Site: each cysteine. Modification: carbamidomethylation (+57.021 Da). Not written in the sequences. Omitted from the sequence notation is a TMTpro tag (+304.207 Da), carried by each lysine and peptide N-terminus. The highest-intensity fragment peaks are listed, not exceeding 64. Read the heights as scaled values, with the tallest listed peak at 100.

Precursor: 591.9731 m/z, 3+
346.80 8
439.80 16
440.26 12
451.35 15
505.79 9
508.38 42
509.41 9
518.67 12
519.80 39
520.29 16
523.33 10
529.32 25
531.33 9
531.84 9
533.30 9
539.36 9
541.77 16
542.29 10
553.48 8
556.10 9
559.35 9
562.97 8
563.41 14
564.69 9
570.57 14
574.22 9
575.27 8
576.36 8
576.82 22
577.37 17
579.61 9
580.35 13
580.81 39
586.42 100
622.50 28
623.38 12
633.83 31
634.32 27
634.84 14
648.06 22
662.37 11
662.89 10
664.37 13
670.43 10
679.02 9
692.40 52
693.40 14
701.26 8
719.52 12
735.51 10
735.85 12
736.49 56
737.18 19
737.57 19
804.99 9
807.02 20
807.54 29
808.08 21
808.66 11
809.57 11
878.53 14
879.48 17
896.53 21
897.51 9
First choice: SHYWCNNGK
Est. probability: 99%
Mods: only the fixed ones | Monoisotopic mass: 1772.8914 Da | Precursor mass error: +3.4 ppm | Intensity explained: 39% | Cleavages seen: 7 of 8 | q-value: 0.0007 | From protein: Lysozyme C (LYZ, P30201) | Cleavage: one end was not made by the enzyme | Order not shown by the fragments: S1-H2
Peaks accounted for:
346.80 8 unassigned
439.80 16 b4²⁺
440.26 12 unassigned
451.35 15 y1
505.79 9 unassigned
508.38 42 y2
509.41 9 y2+i
518.67 12 unassigned
519.80 39 b5²⁺
520.29 16 unassigned
523.33 10 unassigned
529.32 25 b2
531.33 9 unassigned
531.84 9 unassigned
533.30 9 unassigned
539.36 9 unassigned
541.77 16 y6²⁺
542.29 10 unassigned
553.48 8 unassigned
556.10 9 unassigned
559.35 9 unassigned
562.97 8 unassigned
563.41 14 unassigned
564.69 9 unassigned
570.57 14 unassigned
574.22 9 unassigned
575.27 8 unassigned
576.36 8 unassigned
576.82 22 b6²⁺
577.37 17 unassigned
579.61 9 unassigned
580.35 13 unassigned
580.81 39 unassigned
586.42 100 unassigned
622.50 28 y3
623.38 12 unassigned
633.83 31 b7²⁺
634.32 27 unassigned
634.84 14 unassigned
648.06 22 unassigned
662.37 11 b8²⁺
662.89 10 unassigned
664.37 13 a3
670.43 10 unassigned
679.02 9 unassigned
692.40 52 b3
693.40 14 b3+i
701.26 8 unassigned
719.52 12 unassigned
735.51 10 unassigned
735.85 12 unassigned
736.49 56 y4
737.18 19 unassigned
737.57 19 unassigned
804.99 9 unassigned
807.02 20 unassigned
807.54 29 unassigned
808.08 21 unassigned
808.66 11 unassigned
809.57 11 unassigned
878.53 14 b4
879.48 17 unassigned
896.53 21 y5
897.51 9 y5+i

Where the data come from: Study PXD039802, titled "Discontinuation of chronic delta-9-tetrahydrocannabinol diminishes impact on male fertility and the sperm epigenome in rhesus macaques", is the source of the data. This one is from Macaca mulatta. Conditions of this sample: run type: fraction series; material: seminal fluid; mixed conditions: pre-THC, moderate THC, heavy THC and post-discontinuation samples plus pooled reference. Proteins were digested with trypsin. Measurements were performed with Orbitrap Fusion as the instrument. MS2 resolution: low (0.5 m/z tolerance).